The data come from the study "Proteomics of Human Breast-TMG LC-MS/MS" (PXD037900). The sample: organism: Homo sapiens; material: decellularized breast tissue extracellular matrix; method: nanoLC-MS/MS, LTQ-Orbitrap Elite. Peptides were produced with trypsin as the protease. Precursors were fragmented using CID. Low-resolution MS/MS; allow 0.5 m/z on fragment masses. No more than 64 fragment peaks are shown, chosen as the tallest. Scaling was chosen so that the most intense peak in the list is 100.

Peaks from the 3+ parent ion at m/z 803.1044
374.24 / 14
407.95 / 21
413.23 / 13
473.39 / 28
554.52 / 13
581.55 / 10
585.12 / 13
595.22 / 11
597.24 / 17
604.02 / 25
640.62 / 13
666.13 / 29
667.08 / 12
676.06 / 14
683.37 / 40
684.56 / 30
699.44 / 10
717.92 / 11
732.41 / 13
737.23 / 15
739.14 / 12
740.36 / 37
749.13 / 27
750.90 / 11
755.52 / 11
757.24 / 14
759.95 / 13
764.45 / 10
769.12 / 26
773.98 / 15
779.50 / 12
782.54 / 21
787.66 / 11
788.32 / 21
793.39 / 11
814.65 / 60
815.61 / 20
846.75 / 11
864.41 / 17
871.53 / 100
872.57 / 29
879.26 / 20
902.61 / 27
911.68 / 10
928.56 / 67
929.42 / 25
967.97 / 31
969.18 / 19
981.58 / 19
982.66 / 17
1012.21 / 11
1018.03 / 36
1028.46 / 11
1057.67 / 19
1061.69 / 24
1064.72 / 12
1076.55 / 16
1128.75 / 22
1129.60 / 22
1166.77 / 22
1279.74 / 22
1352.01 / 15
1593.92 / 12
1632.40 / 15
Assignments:
| m/z | ion |
|---|---|
| 374.24 | y3 |
| 473.39 | y4 |
| 814.65 | y7 |
| 407.95 | y7++ |
| 871.53 | y8 |
| 928.56 | y9 |
| 1057.67 | y10 |
| 1128.75 | y11 |
| 757.24 | y15++ |
| 683.37 | b7 |
| 782.54 | b8 |
| 1166.77 | b12 |
| 1279.74 | b13 |
| 640.62 | b13++ |
| 676.06 | b14++ |
| 740.36 | b15++ |
| 769.12 | b16++ |
| 1593.92 | b17 |
| 902.61 | b19++ |
| 967.97 | b20++ |
| 1018.03 | b21++ |
| 699.44 | y6-H2O |
| 764.45 | b8-H2O |
| 759.95 | b16-H2O++ |
| 815.61 | y7 M+1 |
| 872.57 | y8 M+1 |
| 929.42 | y9 M+1 |
Likeliest peptide: ATNPDAIVLSALIAEGGPIMVQAR - near certain
Intensity explained: 57%
Backbone bonds with an ion: 12 of 23
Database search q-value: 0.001
Order not shown by the fragments: A1-I7, S10-L12, P18-I19, Q22-R24